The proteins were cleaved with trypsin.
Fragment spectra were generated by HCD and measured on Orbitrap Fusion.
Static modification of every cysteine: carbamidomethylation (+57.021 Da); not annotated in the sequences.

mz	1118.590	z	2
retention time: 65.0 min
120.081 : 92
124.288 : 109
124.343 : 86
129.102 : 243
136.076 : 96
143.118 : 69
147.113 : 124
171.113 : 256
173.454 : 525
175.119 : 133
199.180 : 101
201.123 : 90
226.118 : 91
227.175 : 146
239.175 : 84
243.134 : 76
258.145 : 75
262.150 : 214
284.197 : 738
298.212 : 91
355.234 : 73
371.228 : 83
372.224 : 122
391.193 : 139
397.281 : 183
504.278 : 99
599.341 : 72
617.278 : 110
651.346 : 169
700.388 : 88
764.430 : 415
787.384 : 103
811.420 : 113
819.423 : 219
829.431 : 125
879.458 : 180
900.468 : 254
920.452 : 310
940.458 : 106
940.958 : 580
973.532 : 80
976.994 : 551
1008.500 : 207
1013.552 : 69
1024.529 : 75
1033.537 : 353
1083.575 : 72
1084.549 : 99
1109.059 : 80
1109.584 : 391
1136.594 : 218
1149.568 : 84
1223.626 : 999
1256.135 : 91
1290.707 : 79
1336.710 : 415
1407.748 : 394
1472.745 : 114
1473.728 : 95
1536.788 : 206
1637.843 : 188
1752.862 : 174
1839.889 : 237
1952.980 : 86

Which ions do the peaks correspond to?
175.119 y1 +R; 262.150 y2 +S; 391.193 y3 +E; 504.278 y4 +L; 651.346 y5 +F; 764.430 y6 +L; 879.458 y7 +D; 1008.500 y8 +E; 1136.594 y9 +K; 1223.626 y10 +S; 1336.710 y11 +I; 1407.748 y12 +A; 1536.788 y13 +E; 1637.843 y14 +T; 819.423 y14^2+; 1752.862 y15 +D; 1839.889 y16 +S; 920.452 y16^2+; 1952.980 y17 +L; 976.994 y17^2+; 1033.537 y18^2+ +I; 171.113 b2 +AV; 284.197 b3 +I; 397.281 b4 +L; 599.341 b6 +SD; 700.388 b7 +T; 829.431 b8 +E; 900.468 b9 +A; 1013.552 b10 +I; 1472.745 b14; 1024.529 y18-18^2+; 811.420 b8-18; 143.118 a2; 1109.584 precursor-18^2+; 199.180 internal IL-28; 201.123 internal LS; 227.175 internal IL; 243.134 internal LE; 258.145 internal KE; 120.081 immonium F

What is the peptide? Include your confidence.
AVILSDTEAISKEDLFLESR (confident)

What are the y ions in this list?
y1, y2, y3, y4, y5, y6, y7, y8, y9, y10, y11, y12, y13, y14, y15, y16, y17 and y18.

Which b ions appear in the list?
b2, b3, b4, b6, b7, b8, b9, b10 and b14.